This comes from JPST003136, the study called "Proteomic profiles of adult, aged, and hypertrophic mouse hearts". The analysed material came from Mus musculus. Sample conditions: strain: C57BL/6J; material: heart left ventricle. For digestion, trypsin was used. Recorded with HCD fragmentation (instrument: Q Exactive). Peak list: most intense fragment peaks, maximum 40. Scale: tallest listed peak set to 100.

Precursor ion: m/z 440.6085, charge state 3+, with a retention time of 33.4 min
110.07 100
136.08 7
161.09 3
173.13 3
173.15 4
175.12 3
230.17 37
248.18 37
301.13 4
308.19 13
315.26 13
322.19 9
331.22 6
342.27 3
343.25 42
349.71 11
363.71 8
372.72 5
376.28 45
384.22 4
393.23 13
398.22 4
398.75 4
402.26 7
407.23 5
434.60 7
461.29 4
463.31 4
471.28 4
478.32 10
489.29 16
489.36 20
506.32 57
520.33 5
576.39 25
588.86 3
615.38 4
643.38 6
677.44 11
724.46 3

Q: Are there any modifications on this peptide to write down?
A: Yes. What should be reported: a TMT 6/10/11-plex tag on the N-terminus and a TMT 6/10/11-plex tag on K7.

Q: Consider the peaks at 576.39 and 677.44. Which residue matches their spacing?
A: The match is threonine (T): gap 101.05, residue mass 101.05.

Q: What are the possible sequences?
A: [+229.1629]-IYHTSIK[+229.1629]
Est. probability: 0.99
Lower-ranked matches: n/a

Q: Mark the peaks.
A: 110.07 Imm-H; 506.32 b2; 376.28 y1; 343.25 b1; 230.17 whole tag; 576.39 y3; 489.36 y2; 489.29 y6^2; 315.26 a1; 677.44 y4; 478.32 a2; 322.19 b3^2; 363.71 b4-H2O^2; 136.08 Imm-Y; 434.60 p-H2O^3; 643.38 b3; 407.23 b5-H2O^2; 372.72 b4^2; 615.38 a3; 398.75 y5-H2O^2; 301.13 int(YH)

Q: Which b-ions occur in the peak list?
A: b1, b2, b3 and b4.

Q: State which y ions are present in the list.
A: y1, y2, y3, y4 and y6.

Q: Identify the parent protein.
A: Sarcalumenin (Srl, Q7TQ48), residues 62 to 68.

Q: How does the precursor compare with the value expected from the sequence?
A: From the calculated m/z, 440.6078, an error of +1.7 ppm follows.